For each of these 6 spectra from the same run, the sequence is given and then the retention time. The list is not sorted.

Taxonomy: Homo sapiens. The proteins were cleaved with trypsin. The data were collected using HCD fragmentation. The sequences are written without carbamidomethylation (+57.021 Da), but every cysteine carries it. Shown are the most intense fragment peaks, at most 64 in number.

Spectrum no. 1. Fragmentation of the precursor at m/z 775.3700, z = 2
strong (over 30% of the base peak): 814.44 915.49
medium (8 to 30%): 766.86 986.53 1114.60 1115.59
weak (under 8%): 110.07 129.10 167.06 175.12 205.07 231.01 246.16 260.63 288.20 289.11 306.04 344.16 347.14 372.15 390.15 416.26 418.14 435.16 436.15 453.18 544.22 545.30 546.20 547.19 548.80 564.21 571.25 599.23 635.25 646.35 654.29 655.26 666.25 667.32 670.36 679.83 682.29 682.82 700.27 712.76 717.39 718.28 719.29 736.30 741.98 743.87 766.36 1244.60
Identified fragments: 175.12 is y1+ | 205.07 is GM[Oxidation] internal | 246.16 is y2+ | 289.11 is b4+ | 347.14 is M[Oxidation]QA internal | 372.15 is b5-CH4SO+ | 390.15 is GGM[Oxidation]Q internal | 416.26 is y4+ | 418.14 is b5-H2O+ | 436.15 is b5+ | 545.30 is y5+ | 546.20 is b6-H2O+ | 564.21 is b6+ | 571.25 is b7-CH4SO+ | 635.25 is b7+ | 646.35 is y6+ | 717.39 is y7+ | 718.28 is b8-H2O+ | 736.30 is b8+ | 766.36 is precursor-H2O++ | 766.86 is precursor-NH3++ | 814.44 is y8+ | 915.49 is y9+ | 986.53 is y10+ | 1244.60 is y12-NH3+
Match: SSGGM[Oxidation]QATPATEGLAR
How sure: high
Alternatives: none close
Elution time: 26.0 minutes

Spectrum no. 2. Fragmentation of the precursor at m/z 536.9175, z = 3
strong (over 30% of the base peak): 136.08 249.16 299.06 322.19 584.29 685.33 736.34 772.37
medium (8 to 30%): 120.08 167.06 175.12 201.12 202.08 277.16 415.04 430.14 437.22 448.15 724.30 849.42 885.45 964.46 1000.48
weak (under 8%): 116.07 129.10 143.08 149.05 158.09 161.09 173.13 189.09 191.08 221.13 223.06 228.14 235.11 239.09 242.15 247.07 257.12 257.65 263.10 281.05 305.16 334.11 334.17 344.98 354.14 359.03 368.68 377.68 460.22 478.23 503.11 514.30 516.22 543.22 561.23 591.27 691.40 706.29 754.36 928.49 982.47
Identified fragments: 120.08 is Imm-F | 136.08 is Imm-Y | 158.09 is y1-NH3+ | 161.09 is ST-CO internal | 173.13 is LS-CO internal | 175.12 is y1+ | 189.09 is ST internal | 201.12 is LS internal | 202.08 is GGS internal | 228.14 is LGG internal | 235.11 is FD-CO internal | 247.07 is MD internal | 249.16 is a2+ | 263.10 is FD internal | 277.16 is b2+ | 305.16 is y2-NH3+ | 322.19 is y2+ | 334.11 is SMD internal | 377.68 is y6-H2O++ | 437.22 is y3+ | 460.22 is b5-H2O+ | 478.23 is b5+ | 584.29 is y4+ | 591.27 is b6-H2O+ | 685.33 is y5+ | 706.29 is b7-H2O+ | 724.30 is b7+ | 754.36 is y6-H2O+ | 772.37 is y6+ | 885.45 is y7+ | 982.47 is y8-H2O+ | 1000.48 is y8+
Match: YLGGSMDLSTFDFR
How sure: high
Alternatives: none close
Elution time: 49.6 minutes

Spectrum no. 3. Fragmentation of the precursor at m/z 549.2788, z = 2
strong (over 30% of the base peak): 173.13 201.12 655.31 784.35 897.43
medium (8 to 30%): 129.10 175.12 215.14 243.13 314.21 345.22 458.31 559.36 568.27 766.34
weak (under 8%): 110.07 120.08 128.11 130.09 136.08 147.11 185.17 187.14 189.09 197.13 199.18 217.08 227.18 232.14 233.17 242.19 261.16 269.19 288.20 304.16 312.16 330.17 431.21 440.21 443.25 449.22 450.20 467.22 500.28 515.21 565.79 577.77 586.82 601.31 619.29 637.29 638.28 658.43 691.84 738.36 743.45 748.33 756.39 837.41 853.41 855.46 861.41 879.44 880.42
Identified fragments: 136.08 is Imm-Y | 173.13 is a2+ | 175.12 is y1+ | 189.09 is ST internal | 199.18 is LL-CO internal | 201.12 is b2+ | 215.14 is LE-CO internal | 217.08 is ES internal | 227.18 is LL internal | 243.13 is LE internal | 304.16 is y2+ | 312.16 is LES-H2O internal | 314.21 is b3+ | 330.17 is LES internal | 440.21 is y7-H2O++ | 443.25 is b4+ | 449.22 is y7++ | 450.20 is y3-NH3+ | 467.22 is y3+ | 568.27 is y4+ | 637.29 is y5-H2O+ | 638.28 is y5-NH3+ | 655.31 is y5+ | 766.34 is y6-H2O+ | 784.35 is y6+ | 897.43 is y7+
Match: SLLESTYQ[Deamidated]R
How sure: high
Alternatives: none close
Elution time: 32.5 minutes

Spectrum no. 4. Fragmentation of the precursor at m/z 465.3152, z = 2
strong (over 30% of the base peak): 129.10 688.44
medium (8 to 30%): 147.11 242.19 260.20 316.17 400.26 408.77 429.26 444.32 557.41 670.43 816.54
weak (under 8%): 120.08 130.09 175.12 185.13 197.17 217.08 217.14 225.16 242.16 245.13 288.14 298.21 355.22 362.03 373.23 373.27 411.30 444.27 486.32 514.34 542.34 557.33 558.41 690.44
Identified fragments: 129.10 is y1-H2O+ | 130.09 is y1-NH3+ | 147.11 is y1+ | 185.13 is LA internal | 217.14 is ML-CO internal | 225.16 is b2-NH3+ | 242.19 is b2+ | 245.13 is ML internal | 260.20 is y2+ | 298.21 is LAL internal | 316.17 is MLA internal | 355.22 is b3-H2O+ | 373.23 is b3+ | 400.26 is y7-NH3++ | 408.77 is y7++ | 411.30 is LALL internal | 429.26 is MLAL internal | 444.27 is KMLA internal | 444.32 is y4+ | 486.32 is b4+ | 670.43 is b6+ | 688.44 is y6+ | 816.54 is y7+
Match: LKMLALLK
How sure: high
Alternatives: none close
Elution time: 41.4 minutes

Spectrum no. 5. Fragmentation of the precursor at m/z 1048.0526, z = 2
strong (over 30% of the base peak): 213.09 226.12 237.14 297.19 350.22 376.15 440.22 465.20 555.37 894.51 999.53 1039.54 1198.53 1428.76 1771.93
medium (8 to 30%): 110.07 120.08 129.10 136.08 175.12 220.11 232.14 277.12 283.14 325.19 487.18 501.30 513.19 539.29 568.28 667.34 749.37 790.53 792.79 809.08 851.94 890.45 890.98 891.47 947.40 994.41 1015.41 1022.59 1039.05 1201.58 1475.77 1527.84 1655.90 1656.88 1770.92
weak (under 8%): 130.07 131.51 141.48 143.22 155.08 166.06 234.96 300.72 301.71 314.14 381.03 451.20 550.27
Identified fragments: 120.08 is Imm-F | 155.08 is b2+ | 175.12 is y1+ | 226.12 is b3+ | 232.14 is y2+ | 297.19 is a4+ | 325.19 is b4+ | 440.22 is b5+ | 550.27 is b7-H2O+ | 555.37 is y5+ | 568.28 is b7+ | 667.34 is b8+ | 894.51 is y8+ | 999.53 is y20++ | 1022.59 is y9+ | 1039.05 is precursor-H2O++ | 1039.54 is precursor-NH3++ | 1201.58 is b13+ | 1428.76 is y13+ | 1527.84 is y14+ | 1655.90 is y16+ | 1770.92 is y17+
Match: PGAVN[Deamidated]GAVGTTFQPQNPLLGR
How sure: high
Alternatives: none close
Elution time: 43.5 minutes

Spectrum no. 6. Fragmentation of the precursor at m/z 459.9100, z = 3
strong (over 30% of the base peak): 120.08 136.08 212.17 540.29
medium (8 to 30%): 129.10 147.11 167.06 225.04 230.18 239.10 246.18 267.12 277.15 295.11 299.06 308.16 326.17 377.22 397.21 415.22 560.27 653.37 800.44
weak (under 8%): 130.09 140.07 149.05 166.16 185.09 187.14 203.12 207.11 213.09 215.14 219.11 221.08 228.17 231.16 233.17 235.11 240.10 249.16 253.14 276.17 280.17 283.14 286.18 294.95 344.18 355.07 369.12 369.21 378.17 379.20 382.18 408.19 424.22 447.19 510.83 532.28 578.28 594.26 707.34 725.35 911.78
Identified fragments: 120.08 is Imm-F | 129.10 is y1-H2O+ | 130.09 is y1-NH3+ | 136.08 is Imm-Y | 147.11 is y1+ | 187.14 is TL-CO internal | 207.11 is AY-CO internal | 213.09 is b2-H2O+ | 215.14 is TL internal | 228.17 is y2-H2O+ | 235.11 is AY internal | 246.18 is y2+ | 249.16 is IY-CO internal | 267.12 is YM-CO internal | 277.15 is IY internal | 286.18 is TLA internal | 295.11 is YM internal | 326.17 is b3-H2O+ | 344.18 is b3+ | 377.22 is y3+ | 382.18 is AYF internal | 397.21 is b4-H2O+ | 408.19 is IYM internal | 415.22 is b4+ | 424.22 is YFI internal | 540.29 is y4+ | 560.27 is b5-H2O+ | 578.28 is b5+ | 653.37 is y5+ | 707.34 is b6-H2O+ | 725.35 is b6+ | 800.44 is y6+
Match: ETLAYFIYMVK
How sure: high
Alternatives: none close
Elution time: 53.7 minutes